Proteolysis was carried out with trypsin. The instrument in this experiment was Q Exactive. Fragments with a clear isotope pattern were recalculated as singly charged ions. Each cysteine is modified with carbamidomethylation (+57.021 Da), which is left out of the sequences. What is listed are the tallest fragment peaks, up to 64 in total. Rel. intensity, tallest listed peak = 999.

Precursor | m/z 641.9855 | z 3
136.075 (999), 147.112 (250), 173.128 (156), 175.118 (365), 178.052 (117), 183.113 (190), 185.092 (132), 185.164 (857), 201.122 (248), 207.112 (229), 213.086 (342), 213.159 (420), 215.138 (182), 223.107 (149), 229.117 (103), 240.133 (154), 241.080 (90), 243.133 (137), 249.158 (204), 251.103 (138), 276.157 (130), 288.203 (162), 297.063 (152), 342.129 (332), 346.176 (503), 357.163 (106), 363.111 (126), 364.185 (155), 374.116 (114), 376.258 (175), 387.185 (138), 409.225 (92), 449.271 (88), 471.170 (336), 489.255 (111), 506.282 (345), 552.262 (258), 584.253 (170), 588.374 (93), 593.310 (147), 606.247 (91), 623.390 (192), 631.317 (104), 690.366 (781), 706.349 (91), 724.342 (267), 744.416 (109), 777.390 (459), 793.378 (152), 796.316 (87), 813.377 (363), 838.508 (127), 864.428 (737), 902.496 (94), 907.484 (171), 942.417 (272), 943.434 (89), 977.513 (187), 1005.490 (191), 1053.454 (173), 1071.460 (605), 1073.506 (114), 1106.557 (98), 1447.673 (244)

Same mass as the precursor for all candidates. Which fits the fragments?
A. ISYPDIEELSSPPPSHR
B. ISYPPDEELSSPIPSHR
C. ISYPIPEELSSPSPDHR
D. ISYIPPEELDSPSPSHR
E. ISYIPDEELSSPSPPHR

ISYIPDEELSSPSPPHR, labeled E. Matches (b and y ions) = 10 for A, 3 for B, 3 for C, 5 for D and 14 for E.

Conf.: secure, 99%
Fragment matches: 136.075 (Y immonium) | 690.366 (y6) | 864.428 (y8) | 346.176 (b3-18) | 777.390 (y7) | 175.118 (y1) | 506.282 (y4) | 213.086 (int. PD) | 471.170 (int. PDEE) | 342.129 (int. PDE) | 724.342 (y13^2+) | 201.122 (b2) | 1447.673 (y13) | 183.113 (b2-18) | 977.513 (y9) | 215.138 (int. EL-28) | 584.253 (int. PDEEL) | 173.128 (a2) | 364.185 (b3) | 223.107 (int. SY-28) | 593.310 (y5) | 251.103 (int. SY) | 243.133 (int. EL) | 185.092 (int. SP) | 374.116 (int. DEE) | 489.255 (y9^2+) | 1106.557 (y10) | 409.225 (y3)